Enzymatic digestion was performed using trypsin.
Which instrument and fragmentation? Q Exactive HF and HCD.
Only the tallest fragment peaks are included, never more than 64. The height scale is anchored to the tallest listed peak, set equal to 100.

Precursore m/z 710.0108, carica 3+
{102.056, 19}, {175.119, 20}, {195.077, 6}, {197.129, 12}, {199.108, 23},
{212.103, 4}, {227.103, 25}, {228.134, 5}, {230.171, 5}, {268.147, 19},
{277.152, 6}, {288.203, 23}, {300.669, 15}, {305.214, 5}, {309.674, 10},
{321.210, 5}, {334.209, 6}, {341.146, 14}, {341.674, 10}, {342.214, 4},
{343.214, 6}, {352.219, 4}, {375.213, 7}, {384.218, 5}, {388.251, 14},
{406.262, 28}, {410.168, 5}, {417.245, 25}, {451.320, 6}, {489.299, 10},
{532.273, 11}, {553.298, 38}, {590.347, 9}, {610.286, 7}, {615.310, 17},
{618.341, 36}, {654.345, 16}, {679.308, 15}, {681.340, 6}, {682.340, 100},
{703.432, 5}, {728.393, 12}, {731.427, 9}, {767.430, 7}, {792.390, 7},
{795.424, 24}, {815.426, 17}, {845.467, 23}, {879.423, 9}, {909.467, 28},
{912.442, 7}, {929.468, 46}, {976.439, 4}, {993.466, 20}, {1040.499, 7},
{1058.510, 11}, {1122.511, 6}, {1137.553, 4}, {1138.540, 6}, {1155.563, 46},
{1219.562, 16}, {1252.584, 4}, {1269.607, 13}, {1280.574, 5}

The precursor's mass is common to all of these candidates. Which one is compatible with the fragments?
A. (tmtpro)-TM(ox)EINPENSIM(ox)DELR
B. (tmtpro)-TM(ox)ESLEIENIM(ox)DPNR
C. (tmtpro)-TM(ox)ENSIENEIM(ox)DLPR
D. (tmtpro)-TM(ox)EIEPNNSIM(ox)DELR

Candidate A. b and y ions matched: 16 for A, 4 for B, 4 for C and 12 for D.

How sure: 99%
Fragment assignments:
* 175.119 = y(1)
* 288.203 = y(2)
* 417.245 = y(3)
* 532.273 = y(4)
* 679.308 = y(5)
* 792.390 = y(6)
* 879.423 = y(7)
* 993.466 = y(8)
* 1122.511 = y(9)
* 1219.562 = y(10)
* 610.286 = y(10)(2+)
* 406.262 = b(1)
* 553.298 = b(2)
* 682.340 = b(3)
* 795.424 = b(4)
* 909.467 = b(5)
* 615.310 = y(5)-CH4SO
* 728.393 = y(6)-CH4SO
* 815.426 = y(7)-CH4SO
* 929.468 = y(8)-CH4SO
* 976.439 = y(8)-NH3
* 1058.510 = y(9)-CH4SO
* 1155.563 = y(10)-CH4SO
* 1269.607 = y(11)-CH4SO
* 489.299 = b(2)-CH4SO
* 618.341 = b(3)-CH4SO
* 731.427 = b(4)-CH4SO
* 845.467 = b(5)-CH4SO
* 654.345 = a(3)
* 767.430 = a(4)
* 199.108 = int(PE-CO)
* 212.103 = int(NP)
* 227.103 = int(PE)
* 228.134 = int(IN)
* 341.146 = int(NPE)
* 102.056 = immonium E
* 305.214 = intact tag